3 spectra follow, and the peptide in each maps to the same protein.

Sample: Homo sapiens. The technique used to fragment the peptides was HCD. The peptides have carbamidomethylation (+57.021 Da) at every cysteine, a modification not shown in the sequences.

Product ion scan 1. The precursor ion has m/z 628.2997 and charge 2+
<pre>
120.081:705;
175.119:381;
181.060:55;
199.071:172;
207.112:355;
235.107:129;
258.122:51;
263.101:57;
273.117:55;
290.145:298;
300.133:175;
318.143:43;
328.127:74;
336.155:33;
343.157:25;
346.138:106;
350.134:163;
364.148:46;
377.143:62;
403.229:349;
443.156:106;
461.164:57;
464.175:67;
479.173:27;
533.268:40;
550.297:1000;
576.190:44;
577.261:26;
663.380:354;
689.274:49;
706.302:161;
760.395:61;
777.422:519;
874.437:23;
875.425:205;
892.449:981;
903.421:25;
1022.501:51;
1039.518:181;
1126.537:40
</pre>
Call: [+42.0106]-SSFDNLFIDR (secure)
Marked peaks:
mz,ion
120.08,immonium F
175.12,y1
199.07,b2-18
207.11,SF-28 internal
235.11,SF internal
263.10,FD internal
273.12,y2-17
290.15,y2
336.16,a3
343.16,DNL internal
346.14,b3-18
350.13,SFD internal
364.15,b3
377.14,FDN internal
403.23,y3
461.16,b4-18
464.18,SFDN internal
479.17,b4
533.27,y4-17
550.30,y4
576.19,b5-17
663.38,y5
689.27,b6-17
706.30,b6
760.40,y6-17
777.42,y6
874.44,y7-18
875.43,y7-17
892.45,y7
1039.52,y8

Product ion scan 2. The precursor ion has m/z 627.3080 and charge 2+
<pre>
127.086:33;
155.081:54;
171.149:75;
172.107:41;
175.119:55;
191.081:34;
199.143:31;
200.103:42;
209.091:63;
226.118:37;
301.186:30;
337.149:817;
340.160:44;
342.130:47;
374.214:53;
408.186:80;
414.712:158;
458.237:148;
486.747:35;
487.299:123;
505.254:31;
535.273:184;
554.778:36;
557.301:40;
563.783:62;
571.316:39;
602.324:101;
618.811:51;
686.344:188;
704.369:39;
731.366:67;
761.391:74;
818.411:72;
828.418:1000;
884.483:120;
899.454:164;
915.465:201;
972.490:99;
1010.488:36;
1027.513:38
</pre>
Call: EPQAPEDLAQR (secure)
Marked peaks:
mz,ion
172.11,QA-28 internal
175.12,y1
200.10,QA internal
209.09,b2-18
226.12,PQ internal
337.15,b3-18
342.13,PED internal
374.21,y3
408.19,b4-18
414.71,y7^2
487.30,y4
505.25,y9-18^2
602.32,y5
731.37,y6
828.42,y7
899.45,y8
1010.49,y9-17
1027.51,y9

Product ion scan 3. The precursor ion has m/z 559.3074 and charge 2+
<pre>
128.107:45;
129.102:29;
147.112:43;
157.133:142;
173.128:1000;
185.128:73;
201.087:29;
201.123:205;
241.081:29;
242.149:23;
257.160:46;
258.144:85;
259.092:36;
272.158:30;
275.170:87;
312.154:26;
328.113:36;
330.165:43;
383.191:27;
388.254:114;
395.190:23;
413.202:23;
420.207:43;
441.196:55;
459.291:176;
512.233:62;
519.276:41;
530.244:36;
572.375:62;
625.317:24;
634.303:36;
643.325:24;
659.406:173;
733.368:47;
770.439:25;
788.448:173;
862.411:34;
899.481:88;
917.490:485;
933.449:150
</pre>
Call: SIEESLALQK (secure)
Marked peaks:
mz,ion
129.10,y1-18
147.11,y1
157.13,LA-28 internal
173.13,a2
185.13,LA internal
201.12,b2
241.08,EE-18 internal
242.15,LQ internal
257.16,y2-18
258.14,y2-17
259.09,EE internal
272.16,SLA internal
275.17,y2
312.15,b3-18
330.17,b3
388.25,y3
441.20,b4-18
459.29,y4
572.38,y5
659.41,y6
770.44,y7-18
788.45,y7
899.48,y8-18
917.49,y8

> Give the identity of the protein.
DNA-directed RNA polymerase II subunit GRINL1A (POLR2M, P0CAP2).

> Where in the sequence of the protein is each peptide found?
EPQAPEDLAQR (9-19), SSFDNLFIDR (186-195), SIEESLALQK (305-314).

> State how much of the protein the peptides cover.
8% coverage, from 31 of 368 residues.